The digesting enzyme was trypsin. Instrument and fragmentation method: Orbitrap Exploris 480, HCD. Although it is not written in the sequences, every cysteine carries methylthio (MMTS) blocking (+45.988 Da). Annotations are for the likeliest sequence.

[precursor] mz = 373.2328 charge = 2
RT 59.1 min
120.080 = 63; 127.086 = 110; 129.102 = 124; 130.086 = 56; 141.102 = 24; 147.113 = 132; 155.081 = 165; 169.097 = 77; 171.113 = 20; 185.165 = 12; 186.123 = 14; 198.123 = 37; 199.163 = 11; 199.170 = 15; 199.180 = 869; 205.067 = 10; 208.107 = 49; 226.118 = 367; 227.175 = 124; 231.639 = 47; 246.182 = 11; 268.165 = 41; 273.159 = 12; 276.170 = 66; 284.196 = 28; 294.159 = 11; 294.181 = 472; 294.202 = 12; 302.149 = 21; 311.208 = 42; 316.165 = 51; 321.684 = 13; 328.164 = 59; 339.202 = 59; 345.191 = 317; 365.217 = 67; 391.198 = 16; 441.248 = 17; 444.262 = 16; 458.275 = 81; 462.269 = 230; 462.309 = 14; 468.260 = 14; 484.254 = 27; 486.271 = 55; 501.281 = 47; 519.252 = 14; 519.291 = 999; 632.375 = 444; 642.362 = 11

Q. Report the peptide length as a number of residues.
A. A total of 7 residues.

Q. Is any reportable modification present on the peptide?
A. No, there is none to report.

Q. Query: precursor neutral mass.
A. 744.451 Da, obtained as 2 × (m/z − 1.00728).

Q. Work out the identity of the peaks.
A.
- 120.080: imm F
- 127.086: int(GP-CO)
- 129.102: y1-H2O
- 130.086: y1-NH3
- 141.102: int(PA-CO)
- 147.113: y1
- 155.081: int(GP)
- 169.097: int(PA)
- 171.113: int(LG)
- 199.180: a2
- 226.118: int(GPA)
- 227.175: b2
- 231.639: y4^2
- 268.165: int(LGP)
- 276.170: y2-H2O
- 284.196: b3
- 294.181: y2
- 316.165: int(PAF)
- 339.202: int(LGPA)
- 365.217: y3
- 444.262: y4-H2O
- 462.269: y4
- 519.291: y5
- 632.375: y6

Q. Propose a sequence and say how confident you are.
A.
1. LLGPAFK: confident, 99%

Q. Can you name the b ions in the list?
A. b2 and b3.

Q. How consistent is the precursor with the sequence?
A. theoretical_mz=373.2340; error=-3.2 ppm.

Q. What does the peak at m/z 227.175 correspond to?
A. m/z 227.175 is due to b2, that is, the first 2 residues (LL), charge 1+.